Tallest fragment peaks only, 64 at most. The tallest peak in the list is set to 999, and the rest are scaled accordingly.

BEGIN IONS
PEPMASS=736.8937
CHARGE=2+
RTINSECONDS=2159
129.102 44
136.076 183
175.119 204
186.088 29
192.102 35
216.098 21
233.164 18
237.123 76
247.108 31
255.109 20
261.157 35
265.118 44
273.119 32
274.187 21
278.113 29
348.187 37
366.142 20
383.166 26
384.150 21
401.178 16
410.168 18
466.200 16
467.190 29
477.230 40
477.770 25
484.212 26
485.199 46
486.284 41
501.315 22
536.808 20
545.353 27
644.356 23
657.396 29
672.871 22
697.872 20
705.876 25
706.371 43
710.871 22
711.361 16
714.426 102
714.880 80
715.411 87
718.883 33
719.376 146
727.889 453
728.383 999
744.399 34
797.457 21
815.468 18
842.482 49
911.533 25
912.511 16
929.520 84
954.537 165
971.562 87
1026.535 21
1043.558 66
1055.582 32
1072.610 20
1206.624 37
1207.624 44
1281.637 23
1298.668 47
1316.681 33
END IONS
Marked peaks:
175.119 y1 +R
545.353 y4 +TLR
971.562 y8
486.284 y8++
1072.610 y9 +T
536.808 y9++
644.356 y11++ +SQ
672.871 y12++ +G
186.088 b2 +QG
273.119 b3 +S
401.178 b4 +Q
1298.668 b12
744.399 y6-NH3
954.537 y8-NH3
477.770 y8-NH3++
1055.582 y9-NH3
255.109 b3-H2O
383.166 b4-H2O
384.150 b4-NH3
484.212 b5-H2O
485.199 b5-NH3
1281.637 b12-NH3
727.889 p-H2O++
728.383 p-NH3++
216.098 int SQ
First choice: QGSQTPLSETLRR [0.99]
Modifications: none | Elemental formula: C60H105N21O22 | Theoretical neutral mass: 1471.7743 Da | Precursor mass error: -1.0 ppm | Intensity explained: 59% | Cleavages seen: 7 of 12 | Neutral mass: 1471.773 Da | Termini: one end was not made by the enzyme

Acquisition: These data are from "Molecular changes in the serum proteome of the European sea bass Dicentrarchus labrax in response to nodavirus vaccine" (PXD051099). Source species: Dicentrarchus labrax. Recorded for this sample: material: blood serum. Digestion was done with trypsin. Spectra from Orbitrap Exploris 480.